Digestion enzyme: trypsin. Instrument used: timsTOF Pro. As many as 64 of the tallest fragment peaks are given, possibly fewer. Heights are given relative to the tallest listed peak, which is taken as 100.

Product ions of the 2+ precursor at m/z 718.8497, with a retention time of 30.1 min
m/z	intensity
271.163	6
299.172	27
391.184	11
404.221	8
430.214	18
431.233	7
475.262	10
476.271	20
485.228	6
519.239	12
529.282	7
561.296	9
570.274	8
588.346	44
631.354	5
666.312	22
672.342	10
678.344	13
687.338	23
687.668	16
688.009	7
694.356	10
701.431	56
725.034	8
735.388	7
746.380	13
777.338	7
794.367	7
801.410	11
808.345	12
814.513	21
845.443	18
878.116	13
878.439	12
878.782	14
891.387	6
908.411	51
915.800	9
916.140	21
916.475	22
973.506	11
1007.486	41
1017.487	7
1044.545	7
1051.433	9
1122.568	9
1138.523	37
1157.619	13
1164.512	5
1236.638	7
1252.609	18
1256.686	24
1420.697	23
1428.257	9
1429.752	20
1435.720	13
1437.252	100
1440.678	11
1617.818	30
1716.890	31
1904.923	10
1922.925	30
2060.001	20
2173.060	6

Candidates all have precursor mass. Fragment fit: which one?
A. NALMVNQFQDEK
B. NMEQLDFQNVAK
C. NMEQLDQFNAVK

NALMVNQFQDEK, option A.

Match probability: 99%
Ion assignments:
299.172 → b3
391.184 → y3
430.214 → b4
519.239 → y4
529.282 → b5
666.312 → y5
777.338 → y6-NH3
794.367 → y6
891.387 → y7-NH3
908.411 → y7
1007.486 → y8
1138.523 → y9